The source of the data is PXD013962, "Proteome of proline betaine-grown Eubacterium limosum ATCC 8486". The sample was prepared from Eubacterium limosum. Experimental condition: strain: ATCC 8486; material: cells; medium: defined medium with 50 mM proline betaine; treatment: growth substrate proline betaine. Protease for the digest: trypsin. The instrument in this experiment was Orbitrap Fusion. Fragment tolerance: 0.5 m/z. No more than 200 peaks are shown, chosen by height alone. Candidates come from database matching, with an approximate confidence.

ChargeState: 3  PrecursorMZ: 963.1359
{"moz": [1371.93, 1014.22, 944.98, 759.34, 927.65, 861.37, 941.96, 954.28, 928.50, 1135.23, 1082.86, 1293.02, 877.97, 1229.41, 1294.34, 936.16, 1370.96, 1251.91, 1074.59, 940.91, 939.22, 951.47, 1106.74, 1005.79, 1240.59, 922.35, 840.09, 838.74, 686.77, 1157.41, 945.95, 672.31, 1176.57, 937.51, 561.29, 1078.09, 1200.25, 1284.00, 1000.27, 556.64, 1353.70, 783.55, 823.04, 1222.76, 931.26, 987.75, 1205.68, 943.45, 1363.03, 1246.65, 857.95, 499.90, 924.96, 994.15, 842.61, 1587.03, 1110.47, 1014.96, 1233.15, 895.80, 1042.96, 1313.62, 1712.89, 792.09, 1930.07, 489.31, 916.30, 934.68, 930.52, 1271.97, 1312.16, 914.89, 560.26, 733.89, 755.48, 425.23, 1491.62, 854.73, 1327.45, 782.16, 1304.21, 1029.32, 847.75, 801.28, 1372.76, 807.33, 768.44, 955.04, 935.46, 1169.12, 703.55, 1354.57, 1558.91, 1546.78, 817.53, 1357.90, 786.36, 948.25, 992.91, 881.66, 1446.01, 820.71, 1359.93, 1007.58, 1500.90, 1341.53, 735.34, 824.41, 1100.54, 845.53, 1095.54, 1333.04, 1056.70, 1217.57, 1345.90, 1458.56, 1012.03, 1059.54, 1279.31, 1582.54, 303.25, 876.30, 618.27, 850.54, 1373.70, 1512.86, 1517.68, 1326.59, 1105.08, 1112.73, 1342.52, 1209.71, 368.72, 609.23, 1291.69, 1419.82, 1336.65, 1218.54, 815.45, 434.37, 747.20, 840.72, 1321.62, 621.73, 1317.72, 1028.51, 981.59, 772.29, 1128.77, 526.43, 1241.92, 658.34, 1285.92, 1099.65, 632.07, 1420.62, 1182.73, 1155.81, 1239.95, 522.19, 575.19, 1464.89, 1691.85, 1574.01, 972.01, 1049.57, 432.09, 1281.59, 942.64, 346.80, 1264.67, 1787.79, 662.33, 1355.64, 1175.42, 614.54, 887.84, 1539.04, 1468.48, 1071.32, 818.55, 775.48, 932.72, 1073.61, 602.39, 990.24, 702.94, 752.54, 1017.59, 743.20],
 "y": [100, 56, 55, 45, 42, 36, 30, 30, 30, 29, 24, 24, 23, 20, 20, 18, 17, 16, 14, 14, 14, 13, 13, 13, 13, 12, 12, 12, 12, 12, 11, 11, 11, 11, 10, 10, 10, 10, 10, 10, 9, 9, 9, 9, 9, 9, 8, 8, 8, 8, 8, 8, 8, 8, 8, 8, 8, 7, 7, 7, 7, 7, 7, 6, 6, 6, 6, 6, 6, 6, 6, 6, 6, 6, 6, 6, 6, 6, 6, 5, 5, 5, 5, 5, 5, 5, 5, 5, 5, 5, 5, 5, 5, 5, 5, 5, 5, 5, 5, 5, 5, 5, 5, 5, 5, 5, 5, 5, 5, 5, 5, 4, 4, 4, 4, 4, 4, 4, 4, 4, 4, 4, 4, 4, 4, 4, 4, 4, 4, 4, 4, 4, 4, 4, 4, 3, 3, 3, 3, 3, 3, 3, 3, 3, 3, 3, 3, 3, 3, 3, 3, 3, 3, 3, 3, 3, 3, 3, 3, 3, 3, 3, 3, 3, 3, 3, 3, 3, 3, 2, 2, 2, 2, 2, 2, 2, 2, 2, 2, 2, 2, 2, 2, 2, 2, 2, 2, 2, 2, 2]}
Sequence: LAALGQNDTDLQMPIMTNVGDEAWGVK
Assignment confidence: fairly high, 90%
Mods: none
Formula: C124H199N33O42S2
Mass error: -1.1 ppm
Share of listed intensity explained: 23%
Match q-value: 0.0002
Protein match: Acetyl-CoA decarbonylase/synthase complex subunit delta (acsD, A0AAC9QTQ6)
Precursor neutral mass: 2886.386 Da
Stretches of unproven order: L1-D8, T9-D10, L11-Q12, I15-M16, N18-V19, G20-E22, G25-K27
Ion assignments: b19^2 = 1014.22, y17^2 = 944.98, y14^2 = 759.34, y8 = 861.37, b24^2 = 1293.02, y17-18^2 = 936.16, y10 = 1074.59, b12 = 1240.59, b13^2 = 686.77, y6-17 = 672.31, b23^2 = 1200.25, b13-18 = 1353.70, b8 = 783.55, y22-18^2 or b12-18 = 1222.76, y9-17 = 943.45, b16 = 1712.89, y4 = 489.31, y5 = 560.26, b13-18 M+1 = 1354.57, y3 = 303.25, y13 = 1419.82